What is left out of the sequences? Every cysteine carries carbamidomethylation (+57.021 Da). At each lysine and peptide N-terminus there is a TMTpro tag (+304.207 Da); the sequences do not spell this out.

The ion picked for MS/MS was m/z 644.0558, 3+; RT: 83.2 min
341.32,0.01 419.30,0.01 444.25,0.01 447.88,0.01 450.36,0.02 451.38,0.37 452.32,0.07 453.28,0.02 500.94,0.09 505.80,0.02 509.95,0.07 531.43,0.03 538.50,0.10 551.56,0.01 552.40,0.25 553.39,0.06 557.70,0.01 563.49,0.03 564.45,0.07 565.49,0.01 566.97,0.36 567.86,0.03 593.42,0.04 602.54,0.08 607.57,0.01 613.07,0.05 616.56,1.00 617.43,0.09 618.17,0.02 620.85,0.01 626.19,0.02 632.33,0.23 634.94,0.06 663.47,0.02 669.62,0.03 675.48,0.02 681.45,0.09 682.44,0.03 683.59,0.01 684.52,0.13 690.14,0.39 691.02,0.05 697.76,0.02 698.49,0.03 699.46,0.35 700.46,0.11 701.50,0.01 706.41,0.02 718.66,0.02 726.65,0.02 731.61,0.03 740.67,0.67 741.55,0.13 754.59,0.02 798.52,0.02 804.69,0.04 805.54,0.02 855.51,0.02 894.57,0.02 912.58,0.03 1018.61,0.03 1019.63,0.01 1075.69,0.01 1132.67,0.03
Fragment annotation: 451.38 y1 +K, 564.45 y2 +L, 912.58 y5 +NSF, 1018.61 b7, 509.95 b7²⁺, 1132.67 b8 +N, 566.97 b8²⁺, 740.67 b11²⁺ +SFL, 500.94 b7-H2O²⁺, 731.61 b11-H2O²⁺, 452.32 y1 13C, 565.49 y2 13C, 1019.63 b7 13C
Candidates:
- TIADSLINSFLK [highly likely]
PTMs: only the fixed ones
Elemental formula: C76[13C]14H150N16[15N]4O25
Precursor mass error: +1.2 ppm
Protein: Kinesin-like protein KIF14 (KIF14, Q15058)
Species: Homo sapiens

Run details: Taxonomy: Homo sapiens. Recorded for this sample: material: retina (macular punch inferior to fovea); mixed in multiplex: post-mortem interval 12 h and 18 h, 7 donors; fraction: high pH fraction 34% acetonitrile. The sample was digested using trypsin. The peptide ions were fragmented by CID; the mass spectrometer was Orbitrap Eclipse. Fragments were measured at unit resolution, so match them within 0.5 m/z.